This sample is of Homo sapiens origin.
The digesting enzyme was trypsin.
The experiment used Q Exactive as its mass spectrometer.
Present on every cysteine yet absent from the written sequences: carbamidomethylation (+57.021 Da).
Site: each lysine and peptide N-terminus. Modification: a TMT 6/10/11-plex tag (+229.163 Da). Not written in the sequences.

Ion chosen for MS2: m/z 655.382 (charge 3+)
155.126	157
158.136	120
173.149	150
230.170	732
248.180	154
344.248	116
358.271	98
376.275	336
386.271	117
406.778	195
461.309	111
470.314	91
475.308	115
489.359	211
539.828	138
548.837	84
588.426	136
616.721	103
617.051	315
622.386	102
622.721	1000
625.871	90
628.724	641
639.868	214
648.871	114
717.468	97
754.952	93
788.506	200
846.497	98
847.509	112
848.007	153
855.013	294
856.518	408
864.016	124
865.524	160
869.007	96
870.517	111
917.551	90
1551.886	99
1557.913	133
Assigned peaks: 230.17 whole tag, 376.28 y1, 386.27 b1, 406.78 b3-H3PO4²⁺, 475.31 b4-H3PO4²⁺, 489.36 y2, 539.83 b5-H3PO4²⁺, 588.43 y3, 622.72 parent-H3PO4³⁺, 639.87 b7-H3PO4²⁺, 717.47 y4, 788.51 y5, 917.55 y6
Candidates:
  RKS[Phospho]HEAEVLK: 99%
Chemical formula: C75[13C]12H150N20[15N]3O25P
Calculated monoisotopic mass: 1963.1224 Da
Explained intensity: 45%
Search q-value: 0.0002
Protein: Stathmin (STMN1, P16949)
Residues: 61-70
Precursor neutral mass: 1963.124 Da